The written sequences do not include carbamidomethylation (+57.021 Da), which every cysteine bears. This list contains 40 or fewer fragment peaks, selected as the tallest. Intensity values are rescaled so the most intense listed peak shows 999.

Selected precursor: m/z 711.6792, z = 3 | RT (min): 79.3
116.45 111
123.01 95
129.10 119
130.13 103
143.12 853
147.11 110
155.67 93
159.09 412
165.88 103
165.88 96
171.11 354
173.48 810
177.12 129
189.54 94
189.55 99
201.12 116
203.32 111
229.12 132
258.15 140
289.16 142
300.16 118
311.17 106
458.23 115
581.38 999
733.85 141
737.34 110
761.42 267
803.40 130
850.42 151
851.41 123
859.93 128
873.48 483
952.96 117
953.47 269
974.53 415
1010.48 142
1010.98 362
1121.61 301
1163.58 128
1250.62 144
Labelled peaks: {"y1 +K": 147.11, "y6": 761.42, "y14^2": 859.93, "y15^2 +W": 952.96, "y16^2 +D": 1010.48, "b2 +ID": 229.12, "y1-H2O": 129.10, "y2-NH3": 258.15, "y14-NH3^2": 851.41, "a2": 201.12, "immonium W": 159.09}
Peptide: IDWNDTEINRDPEFLQK (90%)
Mods: none
Molecular formula: C94H141N25O32
Monoisotopic mass: 2132.0174 Da
Precursor mass error: -0.8 ppm
Share of listed intensity explained: 20%
Measured neutral mass: 2132.016 Da
Residues whose order the peaks leave open: N4-D11, P12-Q16
Probable second peptide in the scan: GLEFTYEPPVLR, charge 2, m/z 710.88; its peaks: b2 171.11, b3 300.16, y5 581.38, y7 873.48, y8 974.53, y9 1121.61

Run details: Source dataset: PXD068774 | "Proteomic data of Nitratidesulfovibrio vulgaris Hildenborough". Sampled organism(s): Nitratidesulfovibrio vulgaris str. Hildenborough. Sample details: strain: Hildenborough DSM 644; material: whole cell pellet; treatment: no sulfamethoxazole; dose: 0 µM; medium: hydrogen, acetate, sulfate; time: day 31, late stationary phase; extract: tryptic digest of crude extract. Digested with trypsin. Measured on Orbitrap Fusion (HCD).